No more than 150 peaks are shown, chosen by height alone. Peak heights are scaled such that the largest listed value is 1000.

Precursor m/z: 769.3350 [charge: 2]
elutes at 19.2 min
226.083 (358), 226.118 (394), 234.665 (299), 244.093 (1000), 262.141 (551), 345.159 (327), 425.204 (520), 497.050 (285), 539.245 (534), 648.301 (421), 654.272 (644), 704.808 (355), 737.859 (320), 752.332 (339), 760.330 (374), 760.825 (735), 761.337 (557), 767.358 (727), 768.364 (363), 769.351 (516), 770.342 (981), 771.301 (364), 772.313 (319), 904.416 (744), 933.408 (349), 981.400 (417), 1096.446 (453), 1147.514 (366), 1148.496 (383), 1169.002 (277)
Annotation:
262.141 y2 +DK
425.204 y3 +Y
539.245 y4 +N
654.272 y5 +D
767.358 y6 +I
904.416 y7 +H
1147.514 y9 +NE
704.808 y11++ +NF
244.093 b2 +EN
771.301 b6
226.083 b2-H2O
981.400 b8-H2O
1096.446 b9-NH3
760.330 precursor-H2O++
760.825 precursor-NH3++
768.364 y6 isotope
Candidates:
1. ENFNEHIDNYDK, probability 0.99
Calculated monoisotopic mass: 1536.6481 Da | Error: +4.8 ppm | Matched intensity: 60% | Backbone bonds with an ion: 9 of 11 | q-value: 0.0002 | Order not shown by the fragments: N4-E5, D11-K12

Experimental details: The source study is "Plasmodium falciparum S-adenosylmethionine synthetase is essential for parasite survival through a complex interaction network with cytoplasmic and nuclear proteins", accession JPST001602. Sample conditions: organism: Plasmodium falciparum; strain: NF54; extract: streptavidin pull-down of biotinylated proteins; method: nanoLC-MS/MS Orbitrap Exploris 480 DDA positive mode. Protein cleavage by trypsin. Fragment ions were generated by HCD.